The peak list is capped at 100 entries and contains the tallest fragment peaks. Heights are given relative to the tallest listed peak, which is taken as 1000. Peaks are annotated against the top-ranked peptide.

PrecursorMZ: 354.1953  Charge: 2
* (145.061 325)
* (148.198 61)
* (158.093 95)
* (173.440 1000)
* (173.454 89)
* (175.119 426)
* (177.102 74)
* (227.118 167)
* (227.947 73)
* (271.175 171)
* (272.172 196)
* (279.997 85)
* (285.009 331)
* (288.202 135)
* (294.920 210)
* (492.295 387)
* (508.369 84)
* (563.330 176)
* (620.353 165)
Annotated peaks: 175.119 y(1) +R, 288.202 y(2) +L, 492.295 y(4) +GF, 563.330 y(5) +A, 620.353 y(6) +G, 145.061 b(2) +SG, 158.093 y(1)-NH3, 271.175 y(2)-NH3
Leading candidate: SGAGFLR
Probability correct: 99%
PTMs: none; Formula: C31H50N10O9; Monoisotopic mass: 706.3762 Da; Precursor error: -0.2 ppm; Organism: Clostridioides difficile; Order not shown by the fragments: G4-F5

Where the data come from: Sample from Clostridioides difficile 630. Conditions of this sample: strain: 630; material: cell lysate; extract: RNA-bait pull-down eluate (streptavidin beads). Digested with trypsin. Instrument and fragmentation method: Orbitrap Fusion, HCD.